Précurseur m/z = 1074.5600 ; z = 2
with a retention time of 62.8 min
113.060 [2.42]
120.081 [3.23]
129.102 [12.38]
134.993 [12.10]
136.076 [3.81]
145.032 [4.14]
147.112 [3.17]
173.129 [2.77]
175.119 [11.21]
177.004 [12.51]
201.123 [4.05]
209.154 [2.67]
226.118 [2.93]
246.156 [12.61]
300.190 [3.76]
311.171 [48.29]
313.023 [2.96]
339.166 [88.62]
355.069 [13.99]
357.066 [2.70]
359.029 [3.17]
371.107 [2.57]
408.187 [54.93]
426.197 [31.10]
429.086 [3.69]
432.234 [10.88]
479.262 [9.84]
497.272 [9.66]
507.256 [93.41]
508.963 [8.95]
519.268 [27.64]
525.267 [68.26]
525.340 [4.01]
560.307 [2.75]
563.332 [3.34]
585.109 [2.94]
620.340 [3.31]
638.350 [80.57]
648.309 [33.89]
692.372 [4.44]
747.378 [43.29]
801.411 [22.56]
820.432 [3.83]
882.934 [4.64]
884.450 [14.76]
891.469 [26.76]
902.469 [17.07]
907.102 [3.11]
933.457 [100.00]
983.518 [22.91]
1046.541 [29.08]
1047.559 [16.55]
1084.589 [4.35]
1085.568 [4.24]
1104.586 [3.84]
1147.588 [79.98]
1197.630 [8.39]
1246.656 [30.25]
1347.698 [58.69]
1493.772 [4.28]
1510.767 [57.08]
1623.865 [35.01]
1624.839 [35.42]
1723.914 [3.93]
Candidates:
- [Gln->pyro-Glu]-QAGVSVLYTVTLWVESWAR | 0.99
Modified residues: cyclisation to pyroglutamate on the N-terminus
Molecular formula: C101H150N24O28
Share of listed intensity explained: 82%
Bond coverage: 16 of 18
Neutral mass: 2147.105 Da
Residues whose order the peaks leave open: Q1-A2, G3-V4
Fragment annotation: 136.076 = Y immonium, 173.129 = int TV-CO, 175.119 = y1, 201.123 = int TV, 246.156 = y2, 300.190 = int SVL, 311.171 = a4, 339.166 = b4, 408.187 = b5-H2O, 426.197 = b5, 432.234 = y3, 497.272 = a6, 507.256 = b6-H2O, 519.268 = y4, 525.267 = b6, 620.340 = b7-H2O, 638.350 = b7, 648.309 = y5, 747.378 = y6, 801.411 = b8, 884.450 = b9-H2O, 902.469 = b9, 933.457 = y7, 983.518 = y17++, 1046.541 = y8, 1147.588 = y9, 1246.656 = y10, 1347.698 = y11, 1510.767 = y12, 1623.865 = y13

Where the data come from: The sample material stems from Homo sapiens. Spectra were acquired by HCD fragmentation.